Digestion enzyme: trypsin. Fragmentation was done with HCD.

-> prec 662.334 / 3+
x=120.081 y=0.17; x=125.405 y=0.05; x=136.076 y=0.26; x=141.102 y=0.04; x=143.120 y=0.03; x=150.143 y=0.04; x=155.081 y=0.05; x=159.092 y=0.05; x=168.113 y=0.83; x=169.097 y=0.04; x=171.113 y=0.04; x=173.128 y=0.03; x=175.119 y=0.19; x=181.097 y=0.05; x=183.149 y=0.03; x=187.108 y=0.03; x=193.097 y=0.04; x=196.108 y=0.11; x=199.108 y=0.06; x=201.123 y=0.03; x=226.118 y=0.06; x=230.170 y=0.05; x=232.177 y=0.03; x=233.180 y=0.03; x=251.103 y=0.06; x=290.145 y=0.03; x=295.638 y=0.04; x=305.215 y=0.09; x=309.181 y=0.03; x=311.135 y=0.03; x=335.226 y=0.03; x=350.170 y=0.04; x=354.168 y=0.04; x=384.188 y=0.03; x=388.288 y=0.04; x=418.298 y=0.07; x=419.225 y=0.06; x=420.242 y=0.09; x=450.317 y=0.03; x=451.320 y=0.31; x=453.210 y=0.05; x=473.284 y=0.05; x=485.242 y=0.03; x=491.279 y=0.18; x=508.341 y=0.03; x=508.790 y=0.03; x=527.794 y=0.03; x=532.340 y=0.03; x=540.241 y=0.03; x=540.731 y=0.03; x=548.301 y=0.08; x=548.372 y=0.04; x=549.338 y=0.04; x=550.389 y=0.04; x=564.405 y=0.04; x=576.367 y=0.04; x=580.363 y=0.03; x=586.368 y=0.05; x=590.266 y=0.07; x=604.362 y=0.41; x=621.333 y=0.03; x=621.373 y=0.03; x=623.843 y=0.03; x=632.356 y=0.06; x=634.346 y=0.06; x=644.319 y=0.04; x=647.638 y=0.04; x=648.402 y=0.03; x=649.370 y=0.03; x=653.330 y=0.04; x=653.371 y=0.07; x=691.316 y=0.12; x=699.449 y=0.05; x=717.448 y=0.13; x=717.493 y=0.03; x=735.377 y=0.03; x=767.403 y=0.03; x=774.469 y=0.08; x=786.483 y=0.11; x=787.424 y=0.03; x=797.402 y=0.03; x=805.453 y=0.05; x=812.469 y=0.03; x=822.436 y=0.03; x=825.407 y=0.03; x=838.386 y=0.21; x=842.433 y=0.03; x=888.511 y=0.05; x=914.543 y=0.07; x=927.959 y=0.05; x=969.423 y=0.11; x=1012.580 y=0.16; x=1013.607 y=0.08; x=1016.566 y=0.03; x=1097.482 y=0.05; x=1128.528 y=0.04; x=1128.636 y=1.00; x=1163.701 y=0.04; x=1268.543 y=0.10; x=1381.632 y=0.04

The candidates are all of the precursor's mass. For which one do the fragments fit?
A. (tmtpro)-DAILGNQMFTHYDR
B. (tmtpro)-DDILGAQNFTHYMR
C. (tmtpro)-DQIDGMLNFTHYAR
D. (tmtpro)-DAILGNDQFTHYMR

A; (tmtpro)-DAILGNQMFTHYDR. Matched b and y ions: 18 for A, 3 for B, 3 for C and 12 for D.

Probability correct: 99%
Peaks accounted for:
ion	m/z
imm F	120.081
imm Y	136.076
y1	175.119
y2	290.145
y4^2	295.638
cleaved tag	305.215
b1	420.242
y3	453.210
b2	491.279
y8-18^2	540.241
y8-17^2	540.731
a3	576.367
y4	590.266
b3	604.362
y5	691.316
b4	717.448
b5	774.469
y6	838.386
b6	888.511
y7	969.423
b7	1016.566
y8	1097.482
y10	1268.543
y11	1381.632